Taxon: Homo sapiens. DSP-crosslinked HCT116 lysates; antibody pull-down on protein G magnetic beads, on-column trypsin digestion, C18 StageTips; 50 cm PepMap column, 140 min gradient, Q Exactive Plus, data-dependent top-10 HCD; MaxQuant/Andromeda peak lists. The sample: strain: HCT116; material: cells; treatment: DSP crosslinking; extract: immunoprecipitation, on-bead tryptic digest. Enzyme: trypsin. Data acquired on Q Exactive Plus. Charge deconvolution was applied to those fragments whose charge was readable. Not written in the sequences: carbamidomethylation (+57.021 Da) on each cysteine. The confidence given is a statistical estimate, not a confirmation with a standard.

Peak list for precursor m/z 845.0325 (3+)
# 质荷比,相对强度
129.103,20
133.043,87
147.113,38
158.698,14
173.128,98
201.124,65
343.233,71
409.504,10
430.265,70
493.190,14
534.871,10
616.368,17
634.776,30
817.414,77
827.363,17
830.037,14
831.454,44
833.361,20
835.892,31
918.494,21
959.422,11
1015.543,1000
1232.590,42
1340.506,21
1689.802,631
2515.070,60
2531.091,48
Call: TVSSNSFCSDDTGCPSSQSVSPVK
Confidence in the match: fairly confident
Other possibilities: none
Formula: C101H161N29O43S2
Theoretical neutral mass: 2532.0744 Da
Precursor error: +0.5 ppm
Source protein: Syntabulin (SYBU, Q9NX95)
Residues: 68-91
Species: Homo sapiens
Order not shown by the fragments: T1-V2, S3-T12, G13-C14, S17-Q18, S19-V20, P22-V23
Fragment annotation:
147.11: y1
343.23: y3
430.27: y4
616.37: y6
831.45: y8
918.49: y9
1015.54: y10
1232.59: y12
201.12: b2
129.10: y1-H2O
1340.51: b13-H2O
173.13: a2
133.04: Imm-C(cam)